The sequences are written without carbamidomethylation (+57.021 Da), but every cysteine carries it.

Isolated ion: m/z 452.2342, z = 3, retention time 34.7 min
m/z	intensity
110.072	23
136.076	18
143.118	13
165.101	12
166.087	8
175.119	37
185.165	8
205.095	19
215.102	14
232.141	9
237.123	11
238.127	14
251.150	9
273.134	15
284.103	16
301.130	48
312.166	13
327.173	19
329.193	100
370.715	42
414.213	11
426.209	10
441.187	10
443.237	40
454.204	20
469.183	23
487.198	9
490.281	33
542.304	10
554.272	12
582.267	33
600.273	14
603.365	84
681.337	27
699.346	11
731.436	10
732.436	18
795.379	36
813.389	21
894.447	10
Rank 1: EGYHLVNVNPGR [99%]
Modified residues: none; Chemical formula: C59H91N19O18; Calculated monoisotopic mass: 1353.6789 Da; Precursor error: +1.3 ppm; Explained intensity: 60%; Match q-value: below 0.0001; Neutral mass: 1353.681 Da; Residues whose order the peaks leave open: E1-H4
Peak identities: 175.119 y1 | 232.141 y2 | 329.193 y3 | 165.101 y3^2+ | 443.237 y4 | 542.304 y5 | 487.198 b4 | 600.273 b5 | 699.346 b6 | 813.389 b7 | 312.166 y3-NH3 | 426.209 y4-NH3 | 469.183 b4-H2O | 582.267 b5-H2O | 681.337 b6-H2O | 795.379 b7-H2O | 894.447 b8-H2O | 251.150 internal HL | 273.134 internal YH-CO | 301.130 internal YH | 414.213 internal YHL | 110.072 imm. H | 136.076 imm. Y

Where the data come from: Species: Moorella thermoacetica ATCC 39073. Recorded for this sample: strain: ATCC 39073. Peptides were produced with trypsin as the protease. The mass spectrometer used was Orbitrap Fusion Lumos, with HCD as the fragmentation method.